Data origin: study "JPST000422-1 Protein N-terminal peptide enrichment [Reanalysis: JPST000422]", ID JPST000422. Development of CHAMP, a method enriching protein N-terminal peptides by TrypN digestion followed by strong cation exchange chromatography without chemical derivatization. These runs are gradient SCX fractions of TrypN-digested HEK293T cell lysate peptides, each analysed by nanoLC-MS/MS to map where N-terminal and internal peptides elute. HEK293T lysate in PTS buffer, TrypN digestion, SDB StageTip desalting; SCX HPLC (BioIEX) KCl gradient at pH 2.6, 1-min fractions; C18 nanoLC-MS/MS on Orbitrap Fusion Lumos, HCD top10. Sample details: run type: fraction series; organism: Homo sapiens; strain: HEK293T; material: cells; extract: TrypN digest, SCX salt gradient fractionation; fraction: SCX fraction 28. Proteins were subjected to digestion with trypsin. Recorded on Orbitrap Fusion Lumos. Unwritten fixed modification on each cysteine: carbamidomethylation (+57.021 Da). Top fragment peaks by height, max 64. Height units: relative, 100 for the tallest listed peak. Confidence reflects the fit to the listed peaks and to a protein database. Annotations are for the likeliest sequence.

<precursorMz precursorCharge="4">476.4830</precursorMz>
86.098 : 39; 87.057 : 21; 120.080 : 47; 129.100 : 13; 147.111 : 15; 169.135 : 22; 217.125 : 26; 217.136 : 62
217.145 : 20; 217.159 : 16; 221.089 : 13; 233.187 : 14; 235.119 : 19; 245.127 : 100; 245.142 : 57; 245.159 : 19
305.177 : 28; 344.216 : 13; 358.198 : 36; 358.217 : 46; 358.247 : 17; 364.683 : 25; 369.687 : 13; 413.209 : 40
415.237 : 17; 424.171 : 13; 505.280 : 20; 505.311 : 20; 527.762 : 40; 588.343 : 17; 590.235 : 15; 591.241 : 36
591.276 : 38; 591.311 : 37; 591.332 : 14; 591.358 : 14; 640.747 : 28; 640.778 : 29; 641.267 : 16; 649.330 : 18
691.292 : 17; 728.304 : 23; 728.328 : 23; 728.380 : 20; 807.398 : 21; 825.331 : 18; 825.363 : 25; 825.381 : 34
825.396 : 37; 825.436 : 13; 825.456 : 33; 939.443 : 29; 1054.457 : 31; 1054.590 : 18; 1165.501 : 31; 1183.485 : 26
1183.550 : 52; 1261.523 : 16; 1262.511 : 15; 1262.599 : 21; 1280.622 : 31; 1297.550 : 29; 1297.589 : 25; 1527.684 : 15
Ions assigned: imm L/I = 86.10; imm N = 87.06; imm F = 120.08; y1-H2O = 129.10; y1 = 147.11; a2 = 217.14; internal-PH = 235.12; b2 = 245.13; y3 = 305.18; b3 = 358.22; y7^2+ = 364.68; y8^2+ = 413.21; b4 = 505.28; b5-H2O = 588.34; y6 = 591.28; y12-NH3^2+ = 640.75; y13-NH3^2+ = 691.29; y7 = 728.33; y8-H2O = 807.40; y8 = 825.38; y9 = 939.44; y10 = 1054.46; y11-H2O = 1165.50; y11 = 1183.49; y12 = 1297.55; y14-H2O = 1527.68
Suggested sequence: IMLFTNEDNPHGNDSAK
Confidence in the match: 0.99
Could also be: none in contention
Modified residues: none
Calculated monoisotopic mass: 1901.8578 Da
Precursor error: +23.7 ppm
Explained intensity: 48%
Bonds covered: 12 of 16
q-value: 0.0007
Precursor neutral mass: 1901.903 Da
Order not fixed by the main ion series: I1-M2, G12-D14, S15-A16